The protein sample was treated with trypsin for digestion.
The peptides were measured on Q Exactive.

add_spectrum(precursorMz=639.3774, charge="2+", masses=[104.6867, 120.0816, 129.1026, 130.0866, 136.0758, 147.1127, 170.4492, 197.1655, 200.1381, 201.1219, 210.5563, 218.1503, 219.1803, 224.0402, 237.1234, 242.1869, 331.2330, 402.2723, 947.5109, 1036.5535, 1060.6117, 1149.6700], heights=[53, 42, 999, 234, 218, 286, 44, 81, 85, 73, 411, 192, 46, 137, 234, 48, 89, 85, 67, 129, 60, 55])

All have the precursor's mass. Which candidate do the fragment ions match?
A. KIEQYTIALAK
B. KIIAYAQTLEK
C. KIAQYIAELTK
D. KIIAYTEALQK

A, namely KIEQYTIALAK.

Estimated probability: 99%
Fragment ions: 147.1127 [y_1 +K] | 218.1503 [y_2 +A] | 331.2330 [y_3 +L] | 402.2723 [y_4 +A] | 1036.5535 [y_9] | 1149.6700 [y_10 +I] | 242.1869 [b_2 +KI] | 947.5109 [b_8] | 1060.6117 [b_9 +L] | 129.1026 [y_1-H2O] | 130.0866 [y_1-NH3] | 200.1381 [y_2-H2O] | 201.1219 [y_2-NH3] | 136.0758 [immonium Y]